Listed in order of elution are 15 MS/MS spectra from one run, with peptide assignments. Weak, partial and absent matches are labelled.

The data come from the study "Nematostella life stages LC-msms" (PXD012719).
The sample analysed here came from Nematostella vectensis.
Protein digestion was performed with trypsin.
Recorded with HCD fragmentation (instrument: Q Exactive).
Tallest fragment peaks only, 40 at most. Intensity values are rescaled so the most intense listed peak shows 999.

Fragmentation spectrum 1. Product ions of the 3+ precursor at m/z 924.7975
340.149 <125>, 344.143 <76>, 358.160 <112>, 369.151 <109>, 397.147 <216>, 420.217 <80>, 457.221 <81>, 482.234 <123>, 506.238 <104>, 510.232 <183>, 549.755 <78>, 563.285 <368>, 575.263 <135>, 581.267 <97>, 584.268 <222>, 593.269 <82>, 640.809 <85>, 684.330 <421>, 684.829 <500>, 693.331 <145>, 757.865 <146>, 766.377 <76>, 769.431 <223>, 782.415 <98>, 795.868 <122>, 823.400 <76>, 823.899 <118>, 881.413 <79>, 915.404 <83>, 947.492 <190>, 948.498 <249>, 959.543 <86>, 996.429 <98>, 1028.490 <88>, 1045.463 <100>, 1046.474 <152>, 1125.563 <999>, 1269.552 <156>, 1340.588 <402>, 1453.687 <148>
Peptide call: TLHGHDHNVSSISFLPSGDHLVSASR as its M+2 isotope
Assignment confidence: 90%
Lower-ranked matches: -
Chemical formula: C119H184N38O39
Theoretical neutral mass: 2769.3583 Da
Protein's organism: Nematostella vectensis
Ion assignments:
- y11, 1125.563
- b13-NH3++, 684.829
- b13-H2O++, 684.330
- y11++, 563.285
- y7, 769.431
- b11-H2O++, 584.268
- int SGDH, 397.147
- b14-H2O++, 757.865
- b13++, 693.331
- b15++ isotope, 823.899
- b9++, 506.238
- b12-H2O++, 640.809
- b11++, 593.269
- y4, 420.217
- b10++, 549.755
- b15++, 823.400

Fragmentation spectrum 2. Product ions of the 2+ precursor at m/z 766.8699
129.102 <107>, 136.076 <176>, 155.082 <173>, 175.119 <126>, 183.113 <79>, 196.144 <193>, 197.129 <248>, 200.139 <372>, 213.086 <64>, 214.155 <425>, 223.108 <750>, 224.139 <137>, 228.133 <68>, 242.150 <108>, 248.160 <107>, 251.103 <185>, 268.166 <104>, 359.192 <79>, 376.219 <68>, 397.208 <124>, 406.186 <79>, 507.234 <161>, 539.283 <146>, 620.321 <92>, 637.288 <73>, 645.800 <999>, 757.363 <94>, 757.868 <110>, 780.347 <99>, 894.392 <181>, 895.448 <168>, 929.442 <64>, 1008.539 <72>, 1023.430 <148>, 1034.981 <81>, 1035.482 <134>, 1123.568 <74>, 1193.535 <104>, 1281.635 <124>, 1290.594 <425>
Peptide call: QLPGLENC[Carbamidomethyl]ITAC[Carbamidomethyl]R as its M+1 isotope
Assignment confidence: 99%
Lower-ranked matches: -
Chemical formula: C62H106N20O21S2
Theoretical neutral mass: 1530.7283 Da
Protein's organism: Nematostella vectensis
Ion assignments:
- y11++, 645.800
- a2, 214.155
- y11, 1290.594
- y7, 894.392
- int PG, 155.082
- y4, 507.234
- y8, 1023.430
- b2-H2O, 224.139
- y1, 175.119
- int PGLE, 397.208
- precursor-H2O++ isotope, 757.868
- b2, 242.150
- int LPG, 268.166
- y10, 1193.535
- y6, 780.347
- precursor-H2O++, 757.363
- y5, 620.321
- y3, 406.186
- y11-NH3++, 637.288

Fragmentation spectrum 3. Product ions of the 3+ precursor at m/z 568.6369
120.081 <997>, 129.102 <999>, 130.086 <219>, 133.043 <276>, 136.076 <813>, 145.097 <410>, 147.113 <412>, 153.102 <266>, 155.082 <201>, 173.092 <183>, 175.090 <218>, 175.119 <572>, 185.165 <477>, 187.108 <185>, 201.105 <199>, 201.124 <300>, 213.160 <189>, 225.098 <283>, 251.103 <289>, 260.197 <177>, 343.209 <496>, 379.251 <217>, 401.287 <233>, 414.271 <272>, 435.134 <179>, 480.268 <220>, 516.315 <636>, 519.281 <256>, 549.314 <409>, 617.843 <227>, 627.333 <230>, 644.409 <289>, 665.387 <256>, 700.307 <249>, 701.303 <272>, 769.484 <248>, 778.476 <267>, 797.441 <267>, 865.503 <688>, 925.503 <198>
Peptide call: VLQYC[Carbamidomethyl]LQGIFHPAR as its M+2 isotope
Assignment confidence: 99%
Lower-ranked matches: -
Chemical formula: C78H120N22O19S
Theoretical neutral mass: 1700.8821 Da
Protein's organism: Nematostella vectensis
Ion assignments:
- Imm-F, 120.081
- Imm-Y, 136.076
- y1, 175.119
- y3, 343.209
- a2, 185.165
- Imm-C(cam), 133.043
- y7, 797.441
- y5, 627.333
- y4, 480.268
- y8, 925.503
- b2, 213.160

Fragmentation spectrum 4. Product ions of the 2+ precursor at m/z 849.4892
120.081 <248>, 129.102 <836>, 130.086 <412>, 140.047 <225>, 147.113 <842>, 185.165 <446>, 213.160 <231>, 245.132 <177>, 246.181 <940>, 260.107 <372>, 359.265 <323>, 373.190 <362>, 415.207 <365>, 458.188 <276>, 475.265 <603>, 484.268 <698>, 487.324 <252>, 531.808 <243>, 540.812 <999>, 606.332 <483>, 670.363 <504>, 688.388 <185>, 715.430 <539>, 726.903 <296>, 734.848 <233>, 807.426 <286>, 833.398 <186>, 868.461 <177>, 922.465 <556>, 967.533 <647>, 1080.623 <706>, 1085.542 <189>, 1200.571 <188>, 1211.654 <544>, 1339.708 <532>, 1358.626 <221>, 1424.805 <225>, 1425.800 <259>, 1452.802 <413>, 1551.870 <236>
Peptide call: GSGGRPLAATVLMQIVK
Assignment confidence: 99%
Lower-ranked matches: -
Chemical formula: C74H132N22O21S
Theoretical neutral mass: 1696.9658 Da
Protein's organism: Nematostella vectensis
Ion assignments:
- b12++, 540.812
- y2, 246.181
- y1, 147.113
- y1-H2O, 129.102
- b12, 1080.623
- b11++, 484.268
- b11, 967.533
- b11-H2O++, 475.265
- b13, 1211.654
- b14, 1339.708
- b14++, 670.363
- b13++, 606.332
- int VL-CO, 185.165
- b15, 1452.802
- y1-NH3, 130.086
- int MQ, 260.107
- b5, 415.207
- int LMQ, 373.190
- y3, 359.265
- b15++, 726.903
- a15 isotope, 1425.800
- y4, 487.324
- b12-H2O++, 531.808
- b16, 1551.870
- int VL, 213.160
- a15, 1424.805
- int LM, 245.132
- b10, 868.461

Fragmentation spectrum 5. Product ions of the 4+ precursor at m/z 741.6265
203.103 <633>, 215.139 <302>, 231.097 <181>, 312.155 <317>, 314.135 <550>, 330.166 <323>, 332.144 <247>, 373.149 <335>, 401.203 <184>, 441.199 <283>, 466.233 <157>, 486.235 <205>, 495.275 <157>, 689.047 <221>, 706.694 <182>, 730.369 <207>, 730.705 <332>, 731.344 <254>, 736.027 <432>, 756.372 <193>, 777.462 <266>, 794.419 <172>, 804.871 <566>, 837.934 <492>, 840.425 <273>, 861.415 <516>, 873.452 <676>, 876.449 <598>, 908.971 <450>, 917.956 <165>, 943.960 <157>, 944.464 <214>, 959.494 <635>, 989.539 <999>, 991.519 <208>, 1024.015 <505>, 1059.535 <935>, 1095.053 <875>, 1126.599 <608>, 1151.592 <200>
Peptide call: TTELDTLAAETAASMTTKHPDYAILAAR as its M+1 isotope
Assignment confidence: 99%
Lower-ranked matches: -
Chemical formula: C127H208N34O45S
Theoretical neutral mass: 2961.4754 Da
Protein's organism: Nematostella vectensis
Ion assignments:
- y9, 989.539
- y20++, 1059.535
- y21++, 1095.053
- y16++, 873.452
- y18++, 959.494
- b2, 203.103
- y10, 1126.599
- b3-H2O, 314.135
- y19++, 1024.015
- y15++, 837.934
- y17++, 908.971
- y21+++ isotope, 730.705
- int LDT, 330.166
- int LDT-H2O, 312.155
- int TL, 215.139
- y7, 777.462
- b3, 332.144
- y21+++, 730.369
- y22++, 1151.592
- b7-H2O, 756.372
- int DTLA, 401.203
- y20+++, 706.694
- int TE, 231.097
- y14++, 794.419
- y9++, 495.275

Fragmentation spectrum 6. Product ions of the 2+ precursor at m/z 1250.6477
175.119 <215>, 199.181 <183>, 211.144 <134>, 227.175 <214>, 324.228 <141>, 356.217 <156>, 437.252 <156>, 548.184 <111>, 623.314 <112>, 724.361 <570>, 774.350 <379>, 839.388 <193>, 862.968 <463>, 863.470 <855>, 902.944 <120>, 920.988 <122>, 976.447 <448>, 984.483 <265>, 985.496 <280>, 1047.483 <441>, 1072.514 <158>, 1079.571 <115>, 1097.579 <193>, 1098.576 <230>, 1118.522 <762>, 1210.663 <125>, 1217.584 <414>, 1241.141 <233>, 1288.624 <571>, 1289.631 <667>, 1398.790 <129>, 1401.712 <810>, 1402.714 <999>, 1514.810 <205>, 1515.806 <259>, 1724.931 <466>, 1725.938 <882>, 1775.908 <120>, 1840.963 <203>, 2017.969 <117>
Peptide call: LLESSEDPLILAVAAHDTGEYVR as its M+2 isotope
Assignment confidence: 99%
Lower-ranked matches: -
Chemical formula: C110H176N28O38
Theoretical neutral mass: 2497.2700 Da
Protein's organism: Nematostella vectensis
Ion assignments:
- y13 isotope, 1402.714
- y16 isotope, 1725.938
- y16++ isotope, 863.470
- y13, 1401.712
- y10, 1118.522
- y12 isotope, 1289.631
- y12, 1288.624
- y6, 724.361
- y16, 1724.931
- y16++, 862.968
- y8, 976.447
- y9, 1047.483
- y11, 1217.584
- b7, 774.350
- b9, 984.483
- b10 isotope, 1098.576
- y1, 175.119
- b2, 227.175
- b10, 1097.579
- y7, 839.388
- a2, 199.181
- b3, 356.217
- y3, 437.252
- int PLI, 324.228
- int PL, 211.144
- b11, 1210.663
- y5, 623.314

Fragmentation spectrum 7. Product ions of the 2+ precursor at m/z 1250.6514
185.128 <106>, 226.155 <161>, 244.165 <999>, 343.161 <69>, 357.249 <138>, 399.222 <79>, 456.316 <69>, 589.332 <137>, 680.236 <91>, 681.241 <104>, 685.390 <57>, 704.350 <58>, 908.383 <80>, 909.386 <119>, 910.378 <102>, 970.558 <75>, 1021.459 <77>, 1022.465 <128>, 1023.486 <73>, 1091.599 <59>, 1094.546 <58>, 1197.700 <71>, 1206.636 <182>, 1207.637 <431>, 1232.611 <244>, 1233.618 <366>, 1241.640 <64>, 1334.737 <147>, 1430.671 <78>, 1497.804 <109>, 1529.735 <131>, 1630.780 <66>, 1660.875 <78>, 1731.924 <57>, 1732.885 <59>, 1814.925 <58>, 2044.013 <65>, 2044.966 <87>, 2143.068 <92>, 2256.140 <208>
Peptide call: IAVSYFSAYYHQVTALNDVIPK as its M+1 isotope
Assignment confidence: 99%
Lower-ranked matches: -
Chemical formula: C118H175N27O33
Theoretical neutral mass: 2498.2846 Da
Protein's organism: Nematostella vectensis
Ion assignments:
- y2, 244.165
- b20, 2256.140
- y2-H2O, 226.155
- y12, 1334.737
- y3, 357.249
- b13, 1529.735
- y13, 1497.804
- b2, 185.128
- b19, 2143.068
- y14, 1660.875
- b12, 1430.671
- y9, 970.558
- y11, 1197.700
- int LND, 343.161
- y4, 456.316
- b14, 1630.780
- b18, 2044.013
- precursor-NH3++, 1241.640
- b16, 1814.925
- y6, 685.390
- y15, 1731.924

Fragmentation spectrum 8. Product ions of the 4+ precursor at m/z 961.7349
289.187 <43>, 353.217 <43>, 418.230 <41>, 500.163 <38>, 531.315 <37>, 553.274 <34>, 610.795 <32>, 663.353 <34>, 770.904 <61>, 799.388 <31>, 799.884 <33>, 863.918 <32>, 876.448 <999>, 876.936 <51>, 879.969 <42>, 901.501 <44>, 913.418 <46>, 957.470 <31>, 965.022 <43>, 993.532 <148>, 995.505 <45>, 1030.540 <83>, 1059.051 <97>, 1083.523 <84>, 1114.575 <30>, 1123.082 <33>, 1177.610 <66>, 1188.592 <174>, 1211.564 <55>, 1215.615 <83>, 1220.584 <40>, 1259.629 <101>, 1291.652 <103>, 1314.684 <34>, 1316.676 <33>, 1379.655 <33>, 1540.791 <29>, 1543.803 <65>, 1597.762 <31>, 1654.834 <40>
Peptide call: LSGDYNPLHVDPAFAQMGGLSKPILHGLC[Carbamidomethyl]SLGYSAR as its M+2 isotope
Assignment confidence: 90%
Lower-ranked matches: -
Chemical formula: C171H265N47O50S2
Theoretical neutral mass: 3840.9080 Da
Protein's organism: Nematostella vectensis
Ion assignments:
- y19++, 993.532
- y20++, 1059.051
- y10, 1083.523
- y14, 1543.803
- b11, 1211.564
- y8, 913.418
- y18++, 965.022
- y16++, 879.969
- y11, 1220.584
- y5, 553.274
- y21++, 1123.082
- b13, 1379.655
- b15++ isotope, 799.884
- y11++, 610.795
- b15, 1597.762
- b15++, 799.388
- y21-NH3++, 1114.575

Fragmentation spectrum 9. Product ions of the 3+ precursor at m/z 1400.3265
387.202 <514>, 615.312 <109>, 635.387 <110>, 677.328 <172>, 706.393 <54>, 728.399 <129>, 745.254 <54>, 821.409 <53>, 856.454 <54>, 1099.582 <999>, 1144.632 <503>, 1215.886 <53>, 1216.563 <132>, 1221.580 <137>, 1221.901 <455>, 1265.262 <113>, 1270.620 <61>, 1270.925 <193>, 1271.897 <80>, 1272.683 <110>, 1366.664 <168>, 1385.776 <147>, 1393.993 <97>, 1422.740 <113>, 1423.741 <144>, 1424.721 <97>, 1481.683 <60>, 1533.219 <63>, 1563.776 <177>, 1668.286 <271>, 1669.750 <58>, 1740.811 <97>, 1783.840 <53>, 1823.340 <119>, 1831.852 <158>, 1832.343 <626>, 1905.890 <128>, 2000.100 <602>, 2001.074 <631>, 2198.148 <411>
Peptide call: SWIFPSGSPSSGEAEHLMTEVDKN[Deamidated]KDNFLTVDEIMER as its M+2 isotope
Assignment confidence: 50%
Lower-ranked matches: SWIFPSGSPSSGEAEHLMTEVDKNKDNFLTVDEIMER as its M+3 isotope (confidence 10%)
A deamidated peptide is hard to tell from a heavier isotope of the unmodified one.
Ion assignments, assuming the first:
- y33++, 1832.343
- b3, 387.202
- y29++, 1668.286
- y34+++, 1270.925
- y5, 677.328
- y11, 1366.664
- y34++, 1905.890
- y33-H2O++, 1823.340
- precursor-NH3+++, 1393.993
- y12, 1481.683
- y32++, 1783.840

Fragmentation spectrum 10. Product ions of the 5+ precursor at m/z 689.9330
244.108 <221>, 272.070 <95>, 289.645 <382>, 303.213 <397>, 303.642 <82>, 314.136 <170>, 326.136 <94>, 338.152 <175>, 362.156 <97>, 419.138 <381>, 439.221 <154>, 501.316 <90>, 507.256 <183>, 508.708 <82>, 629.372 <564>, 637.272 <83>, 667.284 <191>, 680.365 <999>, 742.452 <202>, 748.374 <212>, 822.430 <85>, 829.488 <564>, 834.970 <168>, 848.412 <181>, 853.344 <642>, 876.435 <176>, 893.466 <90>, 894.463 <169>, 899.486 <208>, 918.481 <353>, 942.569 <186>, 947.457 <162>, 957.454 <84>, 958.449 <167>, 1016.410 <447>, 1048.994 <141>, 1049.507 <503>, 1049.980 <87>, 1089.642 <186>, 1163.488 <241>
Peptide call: HSHPFSLAVFGDHVYWTDWLMGLQMADKR as its M+1 isotope
Assignment confidence: 90%
Lower-ranked matches: -
Chemical formula: C159H226N42O41S2
Theoretical neutral mass: 3443.6332 Da
Protein's organism: Nematostella vectensis
Ion assignments:
- y9, 1049.507
- y2, 303.213
- y8, 918.481
- y6, 748.374
- b6-H2O++, 338.152
- b8++, 439.221
- b18++, 1048.994
- b3, 362.156
- y15++, 957.454
- b5++, 303.642

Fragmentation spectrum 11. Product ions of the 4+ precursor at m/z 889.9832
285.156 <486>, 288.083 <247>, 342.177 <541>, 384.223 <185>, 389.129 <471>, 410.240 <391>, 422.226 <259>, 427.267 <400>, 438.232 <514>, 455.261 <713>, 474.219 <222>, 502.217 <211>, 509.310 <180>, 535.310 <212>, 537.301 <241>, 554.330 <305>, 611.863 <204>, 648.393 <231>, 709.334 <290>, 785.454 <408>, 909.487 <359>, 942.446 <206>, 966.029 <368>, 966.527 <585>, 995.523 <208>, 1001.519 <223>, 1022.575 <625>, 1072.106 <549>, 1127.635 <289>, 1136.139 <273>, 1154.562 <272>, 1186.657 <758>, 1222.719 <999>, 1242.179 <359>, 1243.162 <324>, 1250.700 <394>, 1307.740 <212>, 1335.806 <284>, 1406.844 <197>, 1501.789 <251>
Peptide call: AVGNIVTGDDIQTQVILNC[Carbamidomethyl]HALPNLLHLLSSTK as its M+2 isotope
Assignment confidence: 98%
Lower-ranked matches: -
Chemical formula: C155H260N44O49S
Theoretical neutral mass: 3553.8927 Da
Protein's organism: Nematostella vectensis
Ion assignments:
- y11, 1222.719
- y21++, 1186.657
- b5, 455.261
- y18++, 1022.575
- y17++ isotope, 966.527
- y19++, 1072.106
- b4, 342.177
- b5-NH3, 438.232
- int GNI, 285.156
- int TGDD, 389.129
- y7, 785.454
- a5, 427.267
- y22++, 1250.700
- y17++, 966.029
- y16++, 909.487
- y22-NH3++, 1242.179
- b6, 554.330
- y20-NH3++, 1127.635
- y12, 1335.806
- y20++, 1136.139
- y4, 422.226
- b28-H2O++, 1501.789
- int GDD, 288.083
- b6-NH3, 537.301
- y6, 648.393
- y5, 535.310
- b10, 942.446
- y11++, 611.863
- y13, 1406.844
- y7-H2O++, 384.223

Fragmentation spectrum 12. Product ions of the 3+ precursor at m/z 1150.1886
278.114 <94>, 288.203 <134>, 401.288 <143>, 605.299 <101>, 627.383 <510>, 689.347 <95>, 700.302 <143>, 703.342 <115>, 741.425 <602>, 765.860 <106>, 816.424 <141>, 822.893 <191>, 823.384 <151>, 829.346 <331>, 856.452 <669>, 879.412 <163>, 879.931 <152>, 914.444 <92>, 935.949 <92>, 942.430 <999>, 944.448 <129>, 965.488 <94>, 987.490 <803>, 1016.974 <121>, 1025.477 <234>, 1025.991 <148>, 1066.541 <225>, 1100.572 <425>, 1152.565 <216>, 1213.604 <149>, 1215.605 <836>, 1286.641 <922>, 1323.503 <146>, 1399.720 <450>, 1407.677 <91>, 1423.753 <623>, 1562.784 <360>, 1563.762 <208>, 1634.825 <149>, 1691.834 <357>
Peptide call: VLEC[Carbamidomethyl]FDQGDSDGIASC[Carbamidomethyl]AAQ[Deamidated]PLFTYLDNEIAK
Assignment confidence: 25%
Lower-ranked matches: VLEC[Carbamidomethyl]FDQGDSDGIASC[Carbamidomethyl]AAQPLFTYLDNEIAK as its M+1 isotope (confidence 25%); VLEC[Carbamidomethyl]FDQ[Deamidated]GDSDGIASC[Carbamidomethyl]AAQPLFTYLDNEIAK (confidence 10%)
A deamidated peptide is hard to tell from a heavier isotope of the unmodified one.
Ion assignments, assuming the first:
- y12, 1423.753
- y9, 1066.541
- y10, 1213.604
- b12, 1323.503
- y6, 689.347
- y8, 965.488

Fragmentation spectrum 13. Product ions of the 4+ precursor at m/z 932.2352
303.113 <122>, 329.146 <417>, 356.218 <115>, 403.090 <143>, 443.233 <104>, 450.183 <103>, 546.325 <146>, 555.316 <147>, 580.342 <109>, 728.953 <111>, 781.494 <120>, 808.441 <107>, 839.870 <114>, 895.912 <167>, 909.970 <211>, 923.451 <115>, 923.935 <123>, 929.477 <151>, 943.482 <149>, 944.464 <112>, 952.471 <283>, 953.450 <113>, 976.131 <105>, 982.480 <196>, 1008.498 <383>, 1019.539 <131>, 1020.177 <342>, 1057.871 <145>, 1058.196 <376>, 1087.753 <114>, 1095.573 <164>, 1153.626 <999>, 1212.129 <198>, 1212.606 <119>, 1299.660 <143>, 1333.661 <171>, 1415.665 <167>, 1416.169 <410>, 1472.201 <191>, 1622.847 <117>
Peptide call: AQELLLILDEYWQNHPELHDIPIYYASQLAK as its M+2 isotope
Assignment confidence: 75%
Lower-ranked matches: AQELLLILDEYWQN[Deamidated]HPELHDIPIYYASQLAK as its M+1 isotope (confidence 10%)
A deamidated peptide is hard to tell from a heavier isotope of the unmodified one.
Ion assignments, assuming the first:
- y10, 1153.626
- b3, 329.146
- y23++ isotope, 1416.169
- y20++, 1212.129
- b16++, 982.480
- y24++, 1472.201
- y23++, 1415.665
- y16++, 929.477
- y8, 943.482
- b5, 555.316
- y5, 546.325
- b7, 781.494
- int ELL, 356.218

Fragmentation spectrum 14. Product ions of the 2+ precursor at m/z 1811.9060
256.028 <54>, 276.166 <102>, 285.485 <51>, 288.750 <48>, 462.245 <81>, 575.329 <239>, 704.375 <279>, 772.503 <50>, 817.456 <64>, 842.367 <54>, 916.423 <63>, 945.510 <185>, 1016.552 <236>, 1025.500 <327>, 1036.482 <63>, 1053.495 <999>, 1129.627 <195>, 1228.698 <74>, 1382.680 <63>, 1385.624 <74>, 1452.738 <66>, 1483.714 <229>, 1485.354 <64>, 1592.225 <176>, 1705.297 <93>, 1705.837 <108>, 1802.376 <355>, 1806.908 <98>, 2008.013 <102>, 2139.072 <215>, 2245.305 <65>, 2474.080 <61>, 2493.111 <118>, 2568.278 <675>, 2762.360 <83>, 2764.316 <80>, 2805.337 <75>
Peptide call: LVNLGC[Carbamidomethyl]AMGHPSFVMSNSFTNQVLAQIELWTR as its M+2 isotope
Assignment confidence: 85%
Lower-ranked matches: -
Chemical formula: C160H250N44O46S3
Theoretical neutral mass: 3619.7738 Da
Protein's organism: Nematostella vectensis
Ion assignments:
- b10, 1053.495
- y22, 2568.278
- precursor-NH3++, 1802.376
- a10, 1025.500
- y5, 704.375
- y4, 575.329
- y8, 1016.552
- b14, 1483.714
- y9, 1129.627
- y7, 945.510
- y2, 276.166
- y24, 2762.360
- y3, 462.245
- y10, 1228.698
- y6, 817.456

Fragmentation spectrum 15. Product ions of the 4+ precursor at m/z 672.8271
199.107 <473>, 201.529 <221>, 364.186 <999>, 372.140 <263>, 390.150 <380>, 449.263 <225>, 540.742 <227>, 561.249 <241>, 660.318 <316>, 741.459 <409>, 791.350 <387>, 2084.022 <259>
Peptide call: WTAMAVMLC[Carbamidomethyl]LLENHTPNIPMPTF as its M+1 isotope
Assignment confidence: 55%
Lower-ranked matches: -
Ion assignments:
- y3, 364.186
- int TP, 199.107
- b7, 791.350
- b6, 660.318
- b5, 561.249